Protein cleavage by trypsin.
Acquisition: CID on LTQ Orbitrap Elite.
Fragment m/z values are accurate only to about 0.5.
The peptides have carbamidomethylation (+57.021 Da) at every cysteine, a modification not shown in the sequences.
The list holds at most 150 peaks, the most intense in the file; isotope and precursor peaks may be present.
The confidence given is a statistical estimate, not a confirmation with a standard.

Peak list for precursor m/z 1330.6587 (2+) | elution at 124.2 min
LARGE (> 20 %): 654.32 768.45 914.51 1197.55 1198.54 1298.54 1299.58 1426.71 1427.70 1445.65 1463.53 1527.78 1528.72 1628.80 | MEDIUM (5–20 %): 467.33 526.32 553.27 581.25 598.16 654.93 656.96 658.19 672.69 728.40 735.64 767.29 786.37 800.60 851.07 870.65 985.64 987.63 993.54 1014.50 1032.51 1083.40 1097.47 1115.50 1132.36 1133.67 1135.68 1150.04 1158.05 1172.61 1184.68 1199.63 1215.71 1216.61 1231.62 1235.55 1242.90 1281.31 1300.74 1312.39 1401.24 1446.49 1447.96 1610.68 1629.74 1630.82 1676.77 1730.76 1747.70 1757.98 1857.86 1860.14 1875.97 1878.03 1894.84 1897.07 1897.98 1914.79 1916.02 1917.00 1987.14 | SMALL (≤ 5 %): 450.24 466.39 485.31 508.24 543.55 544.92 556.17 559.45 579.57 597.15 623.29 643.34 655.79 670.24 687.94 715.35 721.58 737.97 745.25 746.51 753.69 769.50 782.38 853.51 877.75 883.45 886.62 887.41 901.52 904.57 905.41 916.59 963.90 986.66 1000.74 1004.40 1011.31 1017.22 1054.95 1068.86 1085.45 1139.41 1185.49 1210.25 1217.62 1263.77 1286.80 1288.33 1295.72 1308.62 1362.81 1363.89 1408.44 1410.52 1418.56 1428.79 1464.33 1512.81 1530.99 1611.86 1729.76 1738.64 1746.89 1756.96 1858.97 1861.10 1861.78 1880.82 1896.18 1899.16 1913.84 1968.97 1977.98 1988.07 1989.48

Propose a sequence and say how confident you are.
MTIISEAGTQTTQTPDAFLTSYQR [firm]

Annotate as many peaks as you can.
y4 (553.27), y5 (654.32), b7-H2O (728.40), y6 (767.29), b9 (904.57), y7 (914.51), y8 (985.64), y8 13C (986.66), a10 (1004.40), b10-H2O (1014.50), b10 (1032.51), b11-H2O (1115.50), b11 (1133.67), y10 (1197.55), y10 13C (1198.54), b12-H2O (1216.61), y11 (1298.54), y11 13C (1299.58), y12 (1426.71), y12 13C (1427.70), b14-H2O (1445.65), b14-H2O 13C (1446.49), y13 (1527.78), y14 (1628.80), y14 13C (1629.74), b17-NH3 (1729.76), b17 (1746.89), y16 (1857.86), y16 13C (1858.97), y17 (1914.79), y18-NH3 (1968.97)

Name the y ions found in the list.
y4, y5, y6, y7, y8, y10, y11, y12, y13, y14, y16 and y17.